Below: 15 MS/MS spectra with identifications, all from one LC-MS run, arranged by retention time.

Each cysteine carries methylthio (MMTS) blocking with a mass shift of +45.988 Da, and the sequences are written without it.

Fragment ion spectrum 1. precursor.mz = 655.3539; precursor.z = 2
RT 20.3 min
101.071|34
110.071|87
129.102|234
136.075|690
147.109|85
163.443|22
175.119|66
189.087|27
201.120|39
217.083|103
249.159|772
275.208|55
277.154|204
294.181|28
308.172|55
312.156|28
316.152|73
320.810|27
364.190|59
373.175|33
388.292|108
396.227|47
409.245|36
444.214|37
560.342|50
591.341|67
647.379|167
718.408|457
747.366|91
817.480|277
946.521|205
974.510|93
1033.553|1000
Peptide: YLSEVASGDLKK
P(correct): 99%
Mods: none | Formula: C58H96N14O20 | Precursor mass error: +0.5 ppm | Neutral mass: 1308.693 Da
Fragment matches: [(275.208, "y2"), (388.292, "y3"), (560.342, "y5"), (647.379, "y6"), (718.408, "y7"), (817.480, "y8"), (409.245, "y8++"), (946.521, "y9"), (1033.553, "y10"), (277.154, "b2"), (364.190, "b3"), (129.102, "y1-H2O"), (249.159, "a2"), (189.087, "int(SE-CO)"), (217.083, "int(SE)"), (316.152, "int(SEV)"), (373.175, "int(SGDL)"), (136.075, "imm. Y")]

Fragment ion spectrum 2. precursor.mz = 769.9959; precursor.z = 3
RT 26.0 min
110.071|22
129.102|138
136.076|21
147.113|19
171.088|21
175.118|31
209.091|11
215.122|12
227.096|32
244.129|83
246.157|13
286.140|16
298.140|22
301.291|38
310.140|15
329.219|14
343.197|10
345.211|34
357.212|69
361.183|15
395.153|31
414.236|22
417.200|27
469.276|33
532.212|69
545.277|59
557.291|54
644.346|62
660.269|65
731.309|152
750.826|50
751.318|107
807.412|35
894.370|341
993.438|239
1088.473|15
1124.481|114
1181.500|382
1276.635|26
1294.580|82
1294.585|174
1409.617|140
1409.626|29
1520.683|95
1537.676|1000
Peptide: KDIGMVYTEQCDRCQQNGK
P(correct): 90%
Mods: only the fixed ones | Formula: C91H150N28O32S5 | Precursor mass error: +3.6 ppm | Neutral mass: 2306.966 Da
Fragment matches: [(147.113, "y1"), (244.129, "b2"), (357.212, "b3"), (414.236, "b4"), (545.277, "b5"), (644.346, "b6"), (807.412, "b7"), (129.102, "y1-H2O"), (329.219, "a3"), (136.076, "imm. Y")]

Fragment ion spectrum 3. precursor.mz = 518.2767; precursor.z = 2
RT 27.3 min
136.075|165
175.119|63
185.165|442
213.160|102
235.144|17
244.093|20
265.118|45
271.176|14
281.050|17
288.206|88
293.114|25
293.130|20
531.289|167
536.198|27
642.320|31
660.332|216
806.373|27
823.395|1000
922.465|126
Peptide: LVYENEIR
P(correct): 99%
Mods: none | Formula: C46H74N12O15 | Precursor mass error: -0.8 ppm | Neutral mass: 1034.539 Da
Fragment matches: [(175.119, "y1"), (288.206, "y2"), (531.289, "y4"), (660.332, "y5"), (823.395, "y6"), (922.465, "y7"), (213.160, "b2"), (271.176, "y2-NH3"), (642.320, "y5-H2O"), (806.373, "y6-NH3"), (185.165, "a2"), (244.093, "int(EN)"), (265.118, "int(YE-CO)"), (293.114, "int(YE)"), (536.198, "int(YENE)"), (136.075, "imm. Y")]

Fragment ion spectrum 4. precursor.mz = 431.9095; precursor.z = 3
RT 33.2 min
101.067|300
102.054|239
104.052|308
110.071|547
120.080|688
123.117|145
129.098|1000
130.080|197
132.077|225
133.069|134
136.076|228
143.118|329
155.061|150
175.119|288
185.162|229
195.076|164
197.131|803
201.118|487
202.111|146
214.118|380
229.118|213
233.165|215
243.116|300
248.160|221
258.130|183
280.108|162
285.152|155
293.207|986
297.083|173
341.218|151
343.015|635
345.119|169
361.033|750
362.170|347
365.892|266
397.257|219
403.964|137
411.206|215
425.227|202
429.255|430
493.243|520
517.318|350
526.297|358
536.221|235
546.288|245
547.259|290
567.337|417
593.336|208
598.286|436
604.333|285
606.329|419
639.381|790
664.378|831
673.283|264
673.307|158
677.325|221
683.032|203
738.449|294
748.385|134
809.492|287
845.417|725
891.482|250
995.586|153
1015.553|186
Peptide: ELNQAVLELHK
P(correct): 90%
Mods: none | Formula: C57H96N16O18 | Precursor mass error: -1.7 ppm | Neutral mass: 1292.707 Da
Fragment matches: [(397.257, "y3"), (526.297, "y4"), (639.381, "y5"), (738.449, "y6"), (809.492, "y7"), (102.054, "a1"), (110.071, "imm. H")]

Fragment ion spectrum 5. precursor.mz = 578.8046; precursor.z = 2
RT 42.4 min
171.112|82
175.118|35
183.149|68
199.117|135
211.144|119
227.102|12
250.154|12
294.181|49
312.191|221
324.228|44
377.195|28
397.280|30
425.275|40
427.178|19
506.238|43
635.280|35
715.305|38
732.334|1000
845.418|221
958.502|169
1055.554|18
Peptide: TPLLPEEAMR
P(correct): 99%
Mods: none | Formula: C50H85N13O16S | Precursor mass error: -1.0 ppm | Neutral mass: 1155.595 Da
Fragment matches: [(175.118, "y1"), (377.195, "y3"), (506.238, "y4"), (635.280, "y5"), (732.334, "y6"), (845.418, "y7"), (958.502, "y8"), (1055.554, "y9"), (312.191, "b3"), (425.275, "b4"), (715.305, "y6-NH3"), (294.181, "b3-H2O"), (171.112, "a2"), (397.280, "a4"), (183.149, "int(PL-CO)"), (211.144, "int(PL)"), (227.102, "int(PE)"), (324.228, "int(PLL)"), (427.178, "int(PEEA)")]

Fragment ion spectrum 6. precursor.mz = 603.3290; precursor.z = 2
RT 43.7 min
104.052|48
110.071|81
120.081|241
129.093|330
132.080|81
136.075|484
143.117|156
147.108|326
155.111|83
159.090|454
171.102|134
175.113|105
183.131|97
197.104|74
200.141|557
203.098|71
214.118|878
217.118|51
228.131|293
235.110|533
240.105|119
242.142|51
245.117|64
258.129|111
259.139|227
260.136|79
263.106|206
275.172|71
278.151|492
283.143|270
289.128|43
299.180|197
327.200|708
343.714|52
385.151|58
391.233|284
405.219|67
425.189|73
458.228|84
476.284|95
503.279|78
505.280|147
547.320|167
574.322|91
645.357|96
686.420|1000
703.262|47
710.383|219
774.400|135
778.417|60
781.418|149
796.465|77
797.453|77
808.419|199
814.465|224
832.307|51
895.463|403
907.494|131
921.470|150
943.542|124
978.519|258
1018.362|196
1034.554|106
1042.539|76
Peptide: NIAVYAALDQK
P(correct): 99%
Mods: none | Formula: C54H88N14O17 | Precursor mass error: -1.4 ppm | Neutral mass: 1204.643 Da
Fragment matches: [(275.172, "y2"), (503.279, "y4"), (574.322, "y5"), (645.357, "y6"), (808.419, "y7"), (907.494, "y8"), (978.519, "y9"), (228.131, "b2"), (1042.539, "b10-NH3"), (200.141, "a2"), (136.075, "imm. Y")]

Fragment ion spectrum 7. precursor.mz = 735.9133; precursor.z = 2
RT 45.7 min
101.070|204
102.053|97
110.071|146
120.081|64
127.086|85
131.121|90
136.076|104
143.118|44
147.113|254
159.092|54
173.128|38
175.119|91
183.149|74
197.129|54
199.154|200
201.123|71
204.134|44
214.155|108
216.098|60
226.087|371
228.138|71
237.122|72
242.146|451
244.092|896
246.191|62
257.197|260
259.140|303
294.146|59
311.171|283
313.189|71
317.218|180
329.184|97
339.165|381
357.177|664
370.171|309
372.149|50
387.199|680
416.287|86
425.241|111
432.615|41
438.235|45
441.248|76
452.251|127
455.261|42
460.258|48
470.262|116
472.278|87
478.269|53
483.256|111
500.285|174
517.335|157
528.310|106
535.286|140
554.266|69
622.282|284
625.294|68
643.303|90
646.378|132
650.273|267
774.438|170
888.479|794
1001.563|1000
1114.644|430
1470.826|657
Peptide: ENLLLNQETVAVK
P(correct): 99%
Mods: none | Formula: C64H111N17O22 | Precursor mass error: +2.1 ppm | Neutral mass: 1469.812 Da
Fragment matches: [(147.113, "y1"), (317.218, "y3"), (416.287, "y4"), (517.335, "y5"), (646.378, "y6"), (774.438, "y7"), (888.479, "y8"), (1001.563, "y9"), (1114.644, "y10"), (244.092, "b2"), (357.177, "b3"), (470.262, "b4"), (339.165, "b3-H2O"), (452.251, "b4-H2O"), (216.098, "a2"), (329.184, "a3"), (1470.826, "p"), (173.128, "int(TV-CO)"), (201.123, "int(TV)"), (372.149, "int(NQE)"), (101.070, "imm. Q")]

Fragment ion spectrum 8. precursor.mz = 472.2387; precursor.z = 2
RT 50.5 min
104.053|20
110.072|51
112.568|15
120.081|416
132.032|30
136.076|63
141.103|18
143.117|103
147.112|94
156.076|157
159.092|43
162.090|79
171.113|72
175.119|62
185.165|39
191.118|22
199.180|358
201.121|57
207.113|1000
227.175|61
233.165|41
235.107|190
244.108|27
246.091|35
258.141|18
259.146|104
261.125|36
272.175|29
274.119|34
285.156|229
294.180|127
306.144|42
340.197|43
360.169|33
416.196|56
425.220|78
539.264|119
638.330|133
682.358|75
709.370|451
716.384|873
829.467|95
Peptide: SFAVNMFK
P(correct): 99%
Mods: none | Formula: C44H66N10O11S | Precursor mass error: -0.5 ppm | Neutral mass: 942.463 Da
Fragment matches: [(147.112, "y1"), (294.180, "y2"), (425.220, "y3"), (539.264, "y4"), (638.330, "y5"), (709.370, "y6"), (235.107, "b2"), (306.144, "b3"), (207.113, "a2"), (143.117, "int(AV-CO)"), (171.113, "int(AV)"), (246.091, "int(NM)"), (285.156, "int(AVN)"), (416.196, "int(AVNM)"), (104.053, "imm. M"), (120.081, "imm. F")]

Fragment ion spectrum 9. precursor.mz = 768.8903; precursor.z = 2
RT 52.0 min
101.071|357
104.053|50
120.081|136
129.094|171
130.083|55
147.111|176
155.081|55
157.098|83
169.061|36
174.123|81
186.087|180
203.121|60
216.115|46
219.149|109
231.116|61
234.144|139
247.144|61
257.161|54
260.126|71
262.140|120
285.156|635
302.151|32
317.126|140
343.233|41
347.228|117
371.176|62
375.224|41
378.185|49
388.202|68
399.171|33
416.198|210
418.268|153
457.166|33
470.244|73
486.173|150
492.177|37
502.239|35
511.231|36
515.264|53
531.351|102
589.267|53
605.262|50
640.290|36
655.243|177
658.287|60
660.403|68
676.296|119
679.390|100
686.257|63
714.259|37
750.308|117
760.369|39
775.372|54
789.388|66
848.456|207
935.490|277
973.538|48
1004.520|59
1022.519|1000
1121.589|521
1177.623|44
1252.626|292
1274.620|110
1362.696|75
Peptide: VGQMVSSGMELALSK
P(correct): 99%
Mods: none | Formula: C64H113N17O22S2 | Precursor mass error: -1.8 ppm | Neutral mass: 1535.766 Da
Fragment matches: [(147.111, "y1"), (234.144, "y2"), (347.228, "y3"), (418.268, "y4"), (531.351, "y5"), (660.403, "y6"), (848.456, "y8"), (935.490, "y9"), (1022.519, "y10"), (1121.589, "y11"), (1252.626, "y12"), (157.098, "b2"), (285.156, "b3"), (416.198, "b4"), (515.264, "b5"), (1004.520, "y10-H2O"), (399.171, "b4-NH3"), (257.161, "a3"), (388.202, "a4"), (760.369, "p-NH3++"), (186.087, "int(GQ)"), (203.121, "int(MV-CO)"), (231.116, "int(MV)"), (317.126, "int(GQM)"), (101.071, "imm. Q"), (104.053, "imm. M")]

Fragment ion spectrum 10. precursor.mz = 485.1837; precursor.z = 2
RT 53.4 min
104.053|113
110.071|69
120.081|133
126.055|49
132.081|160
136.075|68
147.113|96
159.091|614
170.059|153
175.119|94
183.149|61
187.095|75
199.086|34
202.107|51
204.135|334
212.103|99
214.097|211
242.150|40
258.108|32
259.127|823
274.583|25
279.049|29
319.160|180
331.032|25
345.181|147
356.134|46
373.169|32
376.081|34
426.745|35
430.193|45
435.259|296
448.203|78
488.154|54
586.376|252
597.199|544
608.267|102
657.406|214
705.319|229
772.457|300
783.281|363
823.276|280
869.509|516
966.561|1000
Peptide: WWCEDGK
P(correct): 99%
Mods: only the fixed ones | Formula: C43H56N10O12S2 | Precursor mass error: +0.8 ppm | Neutral mass: 968.353 Da
Fragment matches: [(147.113, "y1"), (204.135, "y2"), (319.160, "y3"), (448.203, "y4"), (597.199, "y5"), (783.281, "y6"), (373.169, "b2"), (430.193, "y4-H2O"), (159.091, "imm. W")]

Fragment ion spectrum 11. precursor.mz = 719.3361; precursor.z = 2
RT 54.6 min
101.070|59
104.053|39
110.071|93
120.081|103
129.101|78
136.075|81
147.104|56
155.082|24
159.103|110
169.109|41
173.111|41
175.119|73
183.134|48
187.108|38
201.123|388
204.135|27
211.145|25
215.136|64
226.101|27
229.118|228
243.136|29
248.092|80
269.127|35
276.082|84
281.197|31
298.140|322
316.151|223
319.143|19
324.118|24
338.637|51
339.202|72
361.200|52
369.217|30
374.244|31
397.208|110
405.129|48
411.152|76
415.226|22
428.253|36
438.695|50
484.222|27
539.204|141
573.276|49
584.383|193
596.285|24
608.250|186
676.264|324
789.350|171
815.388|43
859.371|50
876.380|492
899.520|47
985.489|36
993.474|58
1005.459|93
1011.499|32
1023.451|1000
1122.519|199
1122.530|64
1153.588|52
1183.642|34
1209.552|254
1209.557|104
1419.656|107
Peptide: DLSVFSLHQSCR
P(correct): 99%
Mods: only the fixed ones | Formula: C60H96N18O19S2 | Precursor mass error: +2.5 ppm | Neutral mass: 1436.658 Da
Fragment matches: [(175.119, "y1"), (324.118, "y2"), (411.152, "y3"), (539.204, "y4"), (676.264, "y5"), (789.350, "y6"), (876.380, "y7"), (438.695, "y7++"), (1023.451, "y8"), (1122.519, "y9"), (1209.552, "y10"), (229.118, "b2"), (316.151, "b3"), (298.140, "b3-H2O"), (397.208, "b4-H2O"), (201.123, "a2"), (187.108, "int(SV)"), (101.070, "imm. Q"), (110.071, "imm. H"), (120.081, "imm. F")]

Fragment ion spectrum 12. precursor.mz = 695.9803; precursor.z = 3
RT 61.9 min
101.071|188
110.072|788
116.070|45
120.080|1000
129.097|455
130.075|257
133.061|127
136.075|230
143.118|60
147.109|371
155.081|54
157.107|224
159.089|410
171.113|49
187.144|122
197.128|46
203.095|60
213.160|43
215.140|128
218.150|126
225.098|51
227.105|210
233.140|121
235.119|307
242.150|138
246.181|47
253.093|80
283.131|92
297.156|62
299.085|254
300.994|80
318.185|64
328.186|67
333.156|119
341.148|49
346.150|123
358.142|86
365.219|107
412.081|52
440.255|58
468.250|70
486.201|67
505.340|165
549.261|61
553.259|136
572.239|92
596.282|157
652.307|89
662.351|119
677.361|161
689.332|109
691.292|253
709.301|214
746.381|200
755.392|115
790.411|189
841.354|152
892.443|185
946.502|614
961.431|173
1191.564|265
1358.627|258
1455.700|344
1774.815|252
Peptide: HPEMVDWPSDHGWFFAK
P(correct): 90%
Mods: none | Formula: C99H128N24O25S | Precursor mass error: -0.6 ppm | Neutral mass: 2084.919 Da
Fragment matches: [(218.150, "y2"), (365.219, "y3"), (755.392, "y6"), (892.443, "y7"), (1191.564, "y10"), (596.282, "y10++"), (689.332, "y11++"), (235.119, "b2"), (709.301, "b6"), (346.150, "b3-H2O"), (691.292, "b6-H2O"), (358.142, "int(PEM)"), (486.201, "int(DWPS)"), (572.239, "int(PEMVD)"), (110.072, "imm. H"), (120.080, "imm. F")]

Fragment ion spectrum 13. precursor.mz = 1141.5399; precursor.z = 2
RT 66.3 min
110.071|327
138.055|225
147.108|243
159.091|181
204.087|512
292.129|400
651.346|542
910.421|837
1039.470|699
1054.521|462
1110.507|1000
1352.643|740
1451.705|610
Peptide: SFGAEPLEVELAESGDGVGGYAK
P(correct): 90%
Mods: none | Formula: C100H152N24O37 | Precursor mass error: -4.3 ppm | Neutral mass: 2281.065 Da
Fragment matches: [(651.346, "y7"), (910.421, "y10"), (1039.470, "y11"), (1110.507, "y12"), (1352.643, "y14"), (1451.705, "y15"), (292.129, "b3")]

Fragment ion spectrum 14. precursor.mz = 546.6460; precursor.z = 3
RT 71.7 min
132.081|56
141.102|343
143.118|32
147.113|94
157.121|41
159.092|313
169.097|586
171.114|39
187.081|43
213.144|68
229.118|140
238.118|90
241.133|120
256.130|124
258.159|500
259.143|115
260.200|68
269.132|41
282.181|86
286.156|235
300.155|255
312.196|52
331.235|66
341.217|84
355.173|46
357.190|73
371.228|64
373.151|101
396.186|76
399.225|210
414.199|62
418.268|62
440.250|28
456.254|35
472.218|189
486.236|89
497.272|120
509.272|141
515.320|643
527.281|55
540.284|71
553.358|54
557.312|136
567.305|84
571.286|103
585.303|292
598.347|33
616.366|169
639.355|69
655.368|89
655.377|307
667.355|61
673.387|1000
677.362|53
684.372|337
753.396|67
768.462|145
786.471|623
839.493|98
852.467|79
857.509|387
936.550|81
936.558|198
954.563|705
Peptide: WVLDAVPAIGTPSALK
P(correct): 99%
Mods: none | Formula: C77H124N18O21 | Precursor mass error: -1.6 ppm | Neutral mass: 1636.916 Da
Fragment matches: [(147.113, "y1"), (260.200, "y2"), (331.235, "y3"), (418.268, "y4"), (515.320, "y5"), (616.366, "y6"), (673.387, "y7"), (786.471, "y8"), (857.509, "y9"), (954.563, "y10"), (286.156, "b2"), (585.303, "b5"), (684.372, "b6"), (852.467, "b8"), (655.377, "y7-H2O"), (768.462, "y8-H2O"), (839.493, "y9-H2O"), (936.550, "y10-H2O"), (557.312, "a5"), (141.102, "int(PA-CO)"), (143.118, "int(AV-CO)"), (169.097, "int(PA)"), (171.114, "int(AV)"), (229.118, "int(LD)"), (238.118, "int(GTP-H2O)"), (256.130, "int(GTP)"), (282.181, "int(PAI)"), (300.155, "int(LDA)"), (399.225, "int(VLDA)"), (440.250, "int(PAIGT)"), (159.092, "imm. W")]

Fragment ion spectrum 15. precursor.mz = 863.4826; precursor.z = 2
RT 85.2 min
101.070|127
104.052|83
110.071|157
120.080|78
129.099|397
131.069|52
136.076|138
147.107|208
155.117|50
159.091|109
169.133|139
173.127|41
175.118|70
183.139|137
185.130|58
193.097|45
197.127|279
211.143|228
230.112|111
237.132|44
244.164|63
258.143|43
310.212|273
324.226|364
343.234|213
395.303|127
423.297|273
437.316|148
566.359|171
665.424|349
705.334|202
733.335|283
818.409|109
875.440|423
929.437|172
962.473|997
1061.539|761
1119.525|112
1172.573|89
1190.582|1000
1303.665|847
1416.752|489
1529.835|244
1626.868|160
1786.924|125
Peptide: VPLLLEVSGLEGNMVR
P(correct): 99%
Mods: none | Formula: C76H132N20O23S | Precursor mass error: +0.7 ppm | Neutral mass: 1724.951 Da
Fragment matches: [(175.118, "y1"), (705.334, "y6"), (875.440, "y8"), (962.473, "y9"), (1061.539, "y10"), (1190.582, "y11"), (1303.665, "y12"), (1416.752, "y13"), (1529.835, "y14"), (197.127, "b2"), (310.212, "b3"), (423.297, "b4"), (665.424, "b6"), (1172.573, "y11-H2O"), (169.133, "a2"), (395.303, "a4"), (211.143, "int(PL)"), (258.143, "int(SGL)"), (324.226, "int(PLL)"), (104.052, "imm. M")]

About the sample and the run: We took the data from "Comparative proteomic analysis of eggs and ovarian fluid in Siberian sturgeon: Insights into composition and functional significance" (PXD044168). Material from Acipenser baerii was analysed. Peptides were generated by digestion with trypsin. The experiment used Orbitrap Exploris 480 as its mass spectrometer.